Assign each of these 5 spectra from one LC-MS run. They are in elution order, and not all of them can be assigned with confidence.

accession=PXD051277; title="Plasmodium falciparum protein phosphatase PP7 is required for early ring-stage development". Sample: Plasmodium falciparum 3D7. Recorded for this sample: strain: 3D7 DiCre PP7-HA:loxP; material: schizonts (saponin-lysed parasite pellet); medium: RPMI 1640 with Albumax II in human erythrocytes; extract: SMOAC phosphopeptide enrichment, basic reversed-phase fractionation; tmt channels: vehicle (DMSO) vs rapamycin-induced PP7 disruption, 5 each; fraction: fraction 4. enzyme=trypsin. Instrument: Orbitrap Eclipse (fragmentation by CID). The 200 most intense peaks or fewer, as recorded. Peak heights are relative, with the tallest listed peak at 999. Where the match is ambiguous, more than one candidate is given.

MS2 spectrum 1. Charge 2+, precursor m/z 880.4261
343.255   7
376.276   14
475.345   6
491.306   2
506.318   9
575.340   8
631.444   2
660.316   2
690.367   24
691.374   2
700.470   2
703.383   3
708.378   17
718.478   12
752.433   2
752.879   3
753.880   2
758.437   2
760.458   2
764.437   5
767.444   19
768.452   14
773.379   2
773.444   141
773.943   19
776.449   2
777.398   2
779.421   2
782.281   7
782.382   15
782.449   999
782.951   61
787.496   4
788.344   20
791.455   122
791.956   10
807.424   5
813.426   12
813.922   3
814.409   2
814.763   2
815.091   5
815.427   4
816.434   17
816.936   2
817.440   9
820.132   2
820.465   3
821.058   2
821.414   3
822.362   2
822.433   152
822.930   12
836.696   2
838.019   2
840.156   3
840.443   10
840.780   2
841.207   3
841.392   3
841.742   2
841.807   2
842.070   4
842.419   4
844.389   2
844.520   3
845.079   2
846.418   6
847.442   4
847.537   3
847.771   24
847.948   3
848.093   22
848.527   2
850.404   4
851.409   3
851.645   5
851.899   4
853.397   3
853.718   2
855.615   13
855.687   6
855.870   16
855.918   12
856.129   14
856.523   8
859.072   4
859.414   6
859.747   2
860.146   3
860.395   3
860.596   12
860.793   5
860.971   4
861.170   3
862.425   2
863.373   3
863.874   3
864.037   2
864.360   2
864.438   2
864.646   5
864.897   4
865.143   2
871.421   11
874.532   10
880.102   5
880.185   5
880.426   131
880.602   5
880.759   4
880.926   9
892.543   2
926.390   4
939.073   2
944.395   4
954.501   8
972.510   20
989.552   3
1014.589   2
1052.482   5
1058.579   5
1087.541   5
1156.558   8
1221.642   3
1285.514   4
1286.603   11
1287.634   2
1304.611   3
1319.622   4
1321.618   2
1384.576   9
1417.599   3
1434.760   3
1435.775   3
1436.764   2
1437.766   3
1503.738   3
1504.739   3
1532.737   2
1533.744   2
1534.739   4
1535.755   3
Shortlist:
1. (+229.16)-IYS(+79.97)DSS(+79.97)SRVK(+229.16) 45%
2. (+229.16)-IYS(+79.97)DS(+79.97)SSRVK(+229.16) 40%
The doubt is over which residue is modified.
Organism: Plasmodium falciparum
Peak assignments under the best match:
ion	m/z
b1	343.255
y1	376.276
y2	475.345
b2	506.318
b3-H3PO4	575.340
y3	631.444
y9-H3PO4^2+	660.316
b4-H3PO4	690.367
b4-H3PO4 isotope	691.374
y4-H2O	700.470
y4	718.478
b5-H3PO4	777.398
y5-H3PO4	787.496
b4	788.344
parent-H2O^2+	871.421
y6-H3PO4	874.532
parent^2+	880.426
parent^2+ isotope	880.926
b6-H3PO4	944.395
y6-H2O	954.501
y6	972.510
y7-H3PO4	989.552
y7	1087.541
y8-H3PO4	1156.558
b8	1285.514
b9-H3PO4	1286.603
y9-H3PO4	1319.622
b9	1384.576
y9	1417.599

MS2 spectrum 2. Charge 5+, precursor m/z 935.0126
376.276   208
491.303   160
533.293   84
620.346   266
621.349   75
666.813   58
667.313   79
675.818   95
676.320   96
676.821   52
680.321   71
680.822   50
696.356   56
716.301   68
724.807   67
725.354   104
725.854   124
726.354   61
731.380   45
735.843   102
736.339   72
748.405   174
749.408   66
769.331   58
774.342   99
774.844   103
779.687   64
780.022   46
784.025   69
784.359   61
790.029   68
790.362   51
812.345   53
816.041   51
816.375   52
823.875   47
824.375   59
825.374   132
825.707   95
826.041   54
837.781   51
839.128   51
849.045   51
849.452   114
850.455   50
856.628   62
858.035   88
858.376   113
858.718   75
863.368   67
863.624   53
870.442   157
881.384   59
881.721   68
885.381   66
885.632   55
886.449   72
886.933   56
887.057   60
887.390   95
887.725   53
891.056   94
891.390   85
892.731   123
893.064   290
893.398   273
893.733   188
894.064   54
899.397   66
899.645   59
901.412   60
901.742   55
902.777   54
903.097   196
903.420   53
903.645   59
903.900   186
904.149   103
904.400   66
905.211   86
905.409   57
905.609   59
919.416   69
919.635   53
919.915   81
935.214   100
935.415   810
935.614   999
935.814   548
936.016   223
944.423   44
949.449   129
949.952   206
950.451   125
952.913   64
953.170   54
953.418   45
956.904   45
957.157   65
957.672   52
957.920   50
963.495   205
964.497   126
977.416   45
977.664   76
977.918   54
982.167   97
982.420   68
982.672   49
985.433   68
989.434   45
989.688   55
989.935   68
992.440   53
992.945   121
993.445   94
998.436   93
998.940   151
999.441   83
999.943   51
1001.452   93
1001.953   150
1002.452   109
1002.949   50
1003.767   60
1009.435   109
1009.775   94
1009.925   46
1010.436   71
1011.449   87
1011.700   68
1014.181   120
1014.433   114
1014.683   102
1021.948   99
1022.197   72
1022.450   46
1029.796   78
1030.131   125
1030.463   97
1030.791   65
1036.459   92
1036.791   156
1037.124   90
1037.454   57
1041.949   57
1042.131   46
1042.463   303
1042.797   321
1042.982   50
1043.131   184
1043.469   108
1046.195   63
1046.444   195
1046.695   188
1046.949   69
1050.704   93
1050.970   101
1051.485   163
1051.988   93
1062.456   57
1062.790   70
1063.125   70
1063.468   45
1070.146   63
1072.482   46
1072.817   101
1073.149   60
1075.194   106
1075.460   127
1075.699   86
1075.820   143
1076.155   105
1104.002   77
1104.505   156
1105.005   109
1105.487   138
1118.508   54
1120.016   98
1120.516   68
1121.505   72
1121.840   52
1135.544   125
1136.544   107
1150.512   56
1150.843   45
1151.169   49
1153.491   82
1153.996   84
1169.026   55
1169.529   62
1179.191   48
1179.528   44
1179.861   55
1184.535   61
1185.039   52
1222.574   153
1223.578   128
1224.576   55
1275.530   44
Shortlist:
1. (+229.16)-SFS(+79.97)YSQQSSHVVSFDGHDEHVEQQEQHSGDNTQEDK(+229.16) 60%
2. (+229.16)-S(+79.97)FSYSQQSSHVVSFDGHDEHVEQQEQHSGDNTQEDK(+229.16) 30%
3. (+229.16)-SFSYS(+79.97)QQSSHVVSFDGHDEHVEQQEQHSGDNTQEDK(+229.16) 5%
The doubt is over which residue is modified.
Organism: Plasmodium falciparum
Peak assignments under the best match:
ion	m/z
y1	376.276
y2	491.303
b3-H3PO4	533.293
y3	620.346
y3 isotope	621.349
b10-H3PO4^2+	675.818
b10-H3PO4^2+ isotope	676.320
b10-H3PO4^2+ 2nd isotope	676.821
y10^2+	680.321
y10^2+ isotope	680.822
b4-H3PO4	696.356
b10^2+	724.807
b11-H3PO4^2+	725.354
b11-H3PO4^2+ isotope	725.854
b11-H3PO4^2+ 2nd isotope	726.354
y4-NH3	731.380
y11-NH3^2+	735.843
y11-NH3^2+ isotope	736.339
y4	748.405
y4 isotope	749.408
b11^2+	774.342
b11^2+ isotope	774.844
b12^2+	823.875
b12^2+ isotope	824.375
y5	849.452
y5 isotope	850.455
y21^3+	892.731
y21^3+ isotope	893.064
y21^3+ 2nd isotope	893.398
y21^3+ 3rd isotope	893.733
b15-H3PO4^2+	949.449
b15-H3PO4^2+ isotope	949.952
b15-H3PO4^2+ 2nd isotope	950.451
y6	963.495
y6 isotope	964.497
b15-H2O^2+	989.434
b15-H2O^2+ isotope	989.935
y15-H2O^2+	992.440
y15-NH3^2+	992.945
y15-NH3^2+ isotope	993.445
b15^2+	998.436
b15^2+ isotope	998.940
b15^2+ 2nd isotope	999.441
b15^2+ 3rd isotope	999.943
y15^2+	1001.452
y15^2+ isotope	1001.953
y15^2+ 2nd isotope	1002.452
y15^2+ 3rd isotope	1002.949
y25^3+	1042.131
b18-H3PO4^2+	1104.002
b18-H3PO4^2+ isotope	1104.505
b18-H3PO4^2+ 2nd isotope	1105.005
y8-NH3	1118.508
y8	1135.544
y8 isotope	1136.544
y9	1222.574
y9 isotope	1223.578
y9 2nd isotope	1224.576

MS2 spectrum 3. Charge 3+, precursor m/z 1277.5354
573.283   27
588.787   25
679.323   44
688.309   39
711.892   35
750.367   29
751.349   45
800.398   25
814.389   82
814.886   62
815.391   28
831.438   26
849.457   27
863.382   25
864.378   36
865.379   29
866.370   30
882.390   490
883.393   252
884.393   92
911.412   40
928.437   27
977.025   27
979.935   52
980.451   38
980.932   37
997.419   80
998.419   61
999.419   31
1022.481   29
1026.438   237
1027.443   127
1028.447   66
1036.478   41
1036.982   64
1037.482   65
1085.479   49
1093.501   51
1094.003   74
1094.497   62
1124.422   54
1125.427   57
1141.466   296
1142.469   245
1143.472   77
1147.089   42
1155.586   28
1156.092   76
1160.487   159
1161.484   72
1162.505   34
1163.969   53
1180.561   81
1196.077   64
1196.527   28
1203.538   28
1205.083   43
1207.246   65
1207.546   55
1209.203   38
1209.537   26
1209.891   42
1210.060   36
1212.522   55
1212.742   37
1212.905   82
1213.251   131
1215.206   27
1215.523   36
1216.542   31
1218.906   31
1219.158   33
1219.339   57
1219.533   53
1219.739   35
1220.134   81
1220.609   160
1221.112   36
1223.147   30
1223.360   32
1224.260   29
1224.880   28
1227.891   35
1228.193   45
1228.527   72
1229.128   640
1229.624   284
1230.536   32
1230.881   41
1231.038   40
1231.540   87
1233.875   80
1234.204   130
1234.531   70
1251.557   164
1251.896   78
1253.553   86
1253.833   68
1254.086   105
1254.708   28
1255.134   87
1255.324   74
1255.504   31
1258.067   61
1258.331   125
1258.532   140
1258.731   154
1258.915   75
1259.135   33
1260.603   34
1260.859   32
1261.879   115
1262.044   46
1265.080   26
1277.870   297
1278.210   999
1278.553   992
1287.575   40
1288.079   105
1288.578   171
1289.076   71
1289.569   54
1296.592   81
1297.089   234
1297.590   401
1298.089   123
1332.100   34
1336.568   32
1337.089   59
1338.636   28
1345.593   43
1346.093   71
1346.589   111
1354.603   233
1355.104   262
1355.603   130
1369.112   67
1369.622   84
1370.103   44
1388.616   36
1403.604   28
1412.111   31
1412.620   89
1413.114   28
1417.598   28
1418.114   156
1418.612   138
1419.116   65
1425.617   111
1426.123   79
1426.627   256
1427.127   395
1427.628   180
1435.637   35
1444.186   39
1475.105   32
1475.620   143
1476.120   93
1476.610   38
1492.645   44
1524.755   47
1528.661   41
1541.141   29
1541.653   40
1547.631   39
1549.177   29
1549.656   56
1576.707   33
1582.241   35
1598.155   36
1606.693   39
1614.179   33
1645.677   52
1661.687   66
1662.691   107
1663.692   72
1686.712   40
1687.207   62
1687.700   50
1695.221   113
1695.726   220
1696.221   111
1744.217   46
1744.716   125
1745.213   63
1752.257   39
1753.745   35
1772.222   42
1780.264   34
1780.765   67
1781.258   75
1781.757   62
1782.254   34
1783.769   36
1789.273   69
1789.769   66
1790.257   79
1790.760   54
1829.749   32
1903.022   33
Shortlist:
1. (+229.16)-DYGNYS(+79.97)DDK(+229.16)EGC(+57.02)NINC(+57.02)NIYDMNNQYGR 90%
Backbone bonds with an ion: 10 of 26 | Organism: Plasmodium falciparum
Peak assignments:
ion	m/z
b4	679.323
y6	751.349
b10-H3PO4^2+	814.389
b10-H3PO4^2+ isotope	814.886
b10-H3PO4^2+ 2nd isotope	815.391
b10^2+	863.382
y7	882.390
y7 isotope	883.393
y7 2nd isotope	884.393
b6-H3PO4	911.412
b13-H3PO4^2+	979.935
y8	997.419
y8 isotope	998.419
y8 2nd isotope	999.419
b7-H3PO4	1026.438
b7-H3PO4 isotope	1027.443
b7-H3PO4 2nd isotope	1028.447
b14-H3PO4^2+	1036.478
b14-H3PO4^2+ isotope	1036.982
b14-H3PO4^2+ 2nd isotope	1037.482
b14^2+	1085.479
b15-H3PO4^2+	1093.501
b15-H3PO4^2+ isotope	1094.003
b15-H3PO4^2+ 2nd isotope	1094.497
b7	1124.422
b7 isotope	1125.427
b8-H3PO4	1141.466
b8-H3PO4 isotope	1142.469
b8-H3PO4 2nd isotope	1143.472
y9	1160.487
y9 isotope	1161.484
b17-H3PO4^2+	1230.536
b17-H3PO4^2+ isotope	1231.038
b17-H3PO4^2+ 2nd isotope	1231.540
y19-H2O^2+	1287.575
y19-NH3^2+	1288.079
y19-NH3^2+ isotope	1288.578
y19-NH3^2+ 2nd isotope	1289.076
y19-NH3^2+ 3rd isotope	1289.569
y19^2+	1296.592
y19^2+ isotope	1297.089
y19^2+ 2nd isotope	1297.590
y19^2+ 3rd isotope	1298.089
y20-NH3^2+	1345.593
y20-NH3^2+ isotope	1346.093
y20-NH3^2+ 2nd isotope	1346.589
b19^2+	1417.598
b20^2+	1475.105
y12	1547.631
b23-H2O^2+	1645.677
y13	1661.687
y13 isotope	1662.691
y13 2nd isotope	1663.692

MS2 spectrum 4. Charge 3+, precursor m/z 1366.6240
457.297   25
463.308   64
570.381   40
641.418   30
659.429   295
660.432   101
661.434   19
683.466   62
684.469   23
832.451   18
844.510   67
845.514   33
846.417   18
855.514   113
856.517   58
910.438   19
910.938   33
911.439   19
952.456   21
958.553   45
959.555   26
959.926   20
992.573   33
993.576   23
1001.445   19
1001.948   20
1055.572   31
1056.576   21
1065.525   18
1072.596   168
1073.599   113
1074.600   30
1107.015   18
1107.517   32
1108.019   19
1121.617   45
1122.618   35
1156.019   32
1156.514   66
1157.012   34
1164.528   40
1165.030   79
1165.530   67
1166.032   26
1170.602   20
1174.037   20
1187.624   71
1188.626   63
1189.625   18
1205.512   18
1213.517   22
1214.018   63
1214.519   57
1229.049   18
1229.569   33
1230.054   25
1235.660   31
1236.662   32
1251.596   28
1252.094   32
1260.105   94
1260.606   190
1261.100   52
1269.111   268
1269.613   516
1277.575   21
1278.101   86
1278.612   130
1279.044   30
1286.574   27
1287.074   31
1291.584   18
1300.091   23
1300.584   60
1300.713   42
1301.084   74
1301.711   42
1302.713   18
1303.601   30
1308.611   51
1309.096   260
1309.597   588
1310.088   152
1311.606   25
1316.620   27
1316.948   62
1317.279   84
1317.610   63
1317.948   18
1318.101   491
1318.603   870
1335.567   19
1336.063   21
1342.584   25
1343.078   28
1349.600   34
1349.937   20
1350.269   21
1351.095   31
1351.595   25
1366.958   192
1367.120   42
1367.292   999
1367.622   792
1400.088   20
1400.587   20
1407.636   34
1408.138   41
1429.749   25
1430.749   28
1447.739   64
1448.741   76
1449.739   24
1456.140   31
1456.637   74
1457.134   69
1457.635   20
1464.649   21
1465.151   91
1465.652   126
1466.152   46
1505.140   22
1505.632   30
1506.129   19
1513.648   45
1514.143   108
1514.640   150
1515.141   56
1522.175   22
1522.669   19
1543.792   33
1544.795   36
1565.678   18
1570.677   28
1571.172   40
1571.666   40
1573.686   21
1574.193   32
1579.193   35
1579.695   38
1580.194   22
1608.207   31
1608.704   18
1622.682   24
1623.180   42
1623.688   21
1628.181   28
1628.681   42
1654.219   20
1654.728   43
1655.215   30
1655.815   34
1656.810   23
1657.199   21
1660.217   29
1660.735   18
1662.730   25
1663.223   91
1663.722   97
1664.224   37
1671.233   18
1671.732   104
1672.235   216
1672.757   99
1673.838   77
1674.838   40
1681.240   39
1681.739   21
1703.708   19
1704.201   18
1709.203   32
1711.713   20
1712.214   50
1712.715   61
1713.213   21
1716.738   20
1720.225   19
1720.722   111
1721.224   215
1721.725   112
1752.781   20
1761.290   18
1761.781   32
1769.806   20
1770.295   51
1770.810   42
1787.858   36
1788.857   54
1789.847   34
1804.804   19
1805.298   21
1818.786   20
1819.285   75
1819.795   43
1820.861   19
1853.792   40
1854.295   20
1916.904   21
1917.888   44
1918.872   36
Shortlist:
1. (+229.16)-NILIGDHENETNEET(+79.97)YEDENELDNNGQPVSK(+229.16) 50%
2. (+229.16)-NILIGDHENET(+79.97)NEETYEDENELDNNGQPVSK(+229.16) 50%
The doubt is over which residue is modified.
Organism: Plasmodium falciparum
Peak assignments under the best match:
ion	m/z
b2	457.297
y2	463.308
b3	570.381
y4-H2O	641.418
y4	659.429
y4 isotope	660.432
y4 2nd isotope	661.434
b4	683.466
b4 isotope	684.469
y6	844.510
y6 isotope	845.514
b6	855.514
b6 isotope	856.517
b14-H2O^2+	910.438
b14-NH3^2+	910.938
b14-NH3^2+ isotope	911.439
y7	958.553
y7 isotope	959.555
b7	992.573
b7 isotope	993.576
b15-NH3^2+	1001.445
b15-NH3^2+ isotope	1001.948
y8-NH3	1055.572
y8-NH3 isotope	1056.576
y8	1072.596
y8 isotope	1073.599
y8 2nd isotope	1074.600
b17-H3PO4^2+	1107.015
b17-H3PO4^2+ isotope	1107.517
b17-H3PO4^2+ 2nd isotope	1108.019
b8	1121.617
b8 isotope	1122.618
b18-H3PO4^2+	1164.528
b18-H3PO4^2+ isotope	1165.030
b18-H3PO4^2+ 2nd isotope	1165.530
b18-H3PO4^2+ 3rd isotope	1166.032
y9-NH3	1170.602
y9	1187.624
y9 isotope	1188.626
y9 2nd isotope	1189.625
b18^2+	1213.517
b18^2+ isotope	1214.018
y29^3+	1214.519
b19-H3PO4^2+	1229.049
b9	1235.660
b9 isotope	1236.662
y10	1300.713
y10 isotope	1301.711
y10 2nd isotope	1302.713
y21-H3PO4^2+	1318.603
y11	1429.749
y11 isotope	1430.749
b11-H2O	1447.739
b11-H2O isotope	1448.741
b11-H2O 2nd isotope	1449.739
b23-H3PO4^2+	1464.649
b23^2+	1513.648
b23^2+ isotope	1514.143
b23^2+ 2nd isotope	1514.640
b23^2+ 3rd isotope	1515.141
y12	1543.792
y12 isotope	1544.795
y13-NH3	1655.815
y13-NH3 isotope	1656.810
b27-H3PO4^2+	1671.233
b27-NH3^2+	1711.713
b27-NH3^2+ isotope	1712.214
b27-NH3^2+ 2nd isotope	1712.715
b27-NH3^2+ 3rd isotope	1713.213
b27^2+	1720.225
y14	1787.858
y14 isotope	1788.857
y14 2nd isotope	1789.847
b14-NH3	1820.861
y15	1916.904

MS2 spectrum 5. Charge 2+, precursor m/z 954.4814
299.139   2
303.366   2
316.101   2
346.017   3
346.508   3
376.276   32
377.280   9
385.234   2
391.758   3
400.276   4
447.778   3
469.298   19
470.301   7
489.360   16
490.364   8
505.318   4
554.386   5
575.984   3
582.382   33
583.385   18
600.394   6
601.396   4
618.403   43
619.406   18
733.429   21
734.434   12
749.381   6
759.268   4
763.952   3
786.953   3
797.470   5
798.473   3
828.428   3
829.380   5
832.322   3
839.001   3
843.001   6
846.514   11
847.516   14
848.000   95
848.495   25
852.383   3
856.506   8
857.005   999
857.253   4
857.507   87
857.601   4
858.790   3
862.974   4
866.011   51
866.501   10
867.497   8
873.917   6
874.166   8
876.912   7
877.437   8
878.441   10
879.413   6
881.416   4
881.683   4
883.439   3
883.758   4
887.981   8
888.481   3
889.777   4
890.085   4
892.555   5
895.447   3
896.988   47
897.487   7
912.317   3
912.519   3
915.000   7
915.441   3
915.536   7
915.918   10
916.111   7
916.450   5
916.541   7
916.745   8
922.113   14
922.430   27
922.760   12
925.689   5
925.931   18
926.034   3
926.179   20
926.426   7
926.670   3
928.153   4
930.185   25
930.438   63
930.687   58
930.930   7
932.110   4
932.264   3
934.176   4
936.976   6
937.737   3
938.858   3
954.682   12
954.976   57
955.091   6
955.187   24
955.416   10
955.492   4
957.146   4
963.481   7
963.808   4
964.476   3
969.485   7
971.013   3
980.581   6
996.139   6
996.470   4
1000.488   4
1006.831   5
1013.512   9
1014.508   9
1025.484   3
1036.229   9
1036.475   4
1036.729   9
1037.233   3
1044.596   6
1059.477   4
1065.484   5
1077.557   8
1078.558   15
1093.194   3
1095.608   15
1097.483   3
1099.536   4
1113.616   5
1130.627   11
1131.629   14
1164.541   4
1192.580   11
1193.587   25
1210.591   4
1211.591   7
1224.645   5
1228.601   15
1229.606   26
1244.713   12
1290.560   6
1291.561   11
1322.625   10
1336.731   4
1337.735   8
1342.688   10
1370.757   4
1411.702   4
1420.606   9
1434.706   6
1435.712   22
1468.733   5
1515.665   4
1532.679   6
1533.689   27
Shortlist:
1. (+229.16)-LGS(+79.97)ISQS(+79.97)IDEIK(+229.16) 55%
2. (+229.16)-LGS(+79.97)IS(+79.97)QSIDEIK(+229.16) 35%
The doubt is over which residue is modified.
Organism: Plasmodium falciparum
Peak assignments under the best match:
ion	m/z
y1	376.276
y1 isotope	377.280
b2	400.276
b3-H3PO4	469.298
b3-H3PO4 isotope	470.301
y2	489.360
y2 isotope	490.364
b4-H3PO4	582.382
b4-H3PO4 isotope	583.385
y3-H2O	600.394
y3-H2O isotope	601.396
y3	618.403
y3 isotope	619.406
y4	733.429
y4 isotope	734.434
b5-H2O	749.381
b6-H3PO4	797.470
b6-H3PO4 isotope	798.473
y5	846.514
b6-H2O	877.437
b6	895.447
y6-H3PO4	915.536
y6	1013.512
y6 isotope	1014.508
b8-H3PO4	1077.557
y8-H3PO4	1130.627
y8-H3PO4 isotope	1131.629
b9-H3PO4	1192.580
y8-H2O	1210.591
y8	1228.601
b9	1290.560
b11-H3PO4	1434.706
b11-NH3	1515.665
b11	1532.679